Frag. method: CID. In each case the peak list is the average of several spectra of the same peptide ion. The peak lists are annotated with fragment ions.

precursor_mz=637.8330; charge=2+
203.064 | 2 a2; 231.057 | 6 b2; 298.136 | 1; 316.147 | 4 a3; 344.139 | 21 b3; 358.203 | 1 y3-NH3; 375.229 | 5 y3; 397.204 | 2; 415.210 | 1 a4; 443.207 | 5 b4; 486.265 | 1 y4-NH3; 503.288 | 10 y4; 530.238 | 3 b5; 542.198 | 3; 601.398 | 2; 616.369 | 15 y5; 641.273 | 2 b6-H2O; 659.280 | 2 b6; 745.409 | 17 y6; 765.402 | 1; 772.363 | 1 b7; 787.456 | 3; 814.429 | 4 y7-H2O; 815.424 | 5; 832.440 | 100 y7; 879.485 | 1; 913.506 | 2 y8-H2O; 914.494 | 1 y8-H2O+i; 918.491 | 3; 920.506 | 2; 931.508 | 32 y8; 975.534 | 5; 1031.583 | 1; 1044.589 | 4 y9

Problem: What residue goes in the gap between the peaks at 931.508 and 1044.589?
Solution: A residue mass of 113.084, that of leucine or isoleucine (L/I), matches the observed gap of 113.081.

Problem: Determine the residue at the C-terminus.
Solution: Residue: arginine (R).

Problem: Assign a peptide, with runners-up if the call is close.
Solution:
- DDLVSELQSLR (secure)

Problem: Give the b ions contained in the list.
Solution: b2, b3, b4, b5, b6 and b7.

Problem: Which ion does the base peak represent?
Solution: At m/z 832.440 the ion is y7, which denotes the last 7 residues (SELQSLR), charge 1+.

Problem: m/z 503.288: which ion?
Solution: m/z 503.288, ion y4, the last 4 residues (QSLR), charge 1+.